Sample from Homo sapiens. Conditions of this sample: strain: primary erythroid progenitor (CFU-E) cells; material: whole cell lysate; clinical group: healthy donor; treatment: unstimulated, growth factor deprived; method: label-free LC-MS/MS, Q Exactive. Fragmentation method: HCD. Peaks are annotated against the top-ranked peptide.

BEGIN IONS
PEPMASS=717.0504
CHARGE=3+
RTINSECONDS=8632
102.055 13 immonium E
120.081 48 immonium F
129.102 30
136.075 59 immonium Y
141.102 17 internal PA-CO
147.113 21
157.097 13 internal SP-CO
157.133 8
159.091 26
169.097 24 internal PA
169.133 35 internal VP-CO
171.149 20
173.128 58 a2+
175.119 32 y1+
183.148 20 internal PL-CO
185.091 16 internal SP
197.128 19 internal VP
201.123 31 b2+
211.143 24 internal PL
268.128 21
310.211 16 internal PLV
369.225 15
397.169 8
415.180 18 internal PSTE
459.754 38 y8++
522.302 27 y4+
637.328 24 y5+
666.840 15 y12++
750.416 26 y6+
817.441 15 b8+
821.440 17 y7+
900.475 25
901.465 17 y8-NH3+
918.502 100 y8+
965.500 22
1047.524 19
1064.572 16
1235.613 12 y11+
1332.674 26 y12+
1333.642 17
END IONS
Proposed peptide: SLYGSPLVPSTEPALDFSLR, 90%
Mods: none; Theoretical neutral mass: 2148.1103 Da; Precursor mass error: +8.9 ppm; Cleavages seen: 9 of 19; Source protein: Zinc finger protein Gfi-1b (GFI1B, Q5VTD9); Protein positions: 136-155; Organism: Homo sapiens; Stretches of unproven order: S1-L2, Y3-V8, S10-E12, F17-L19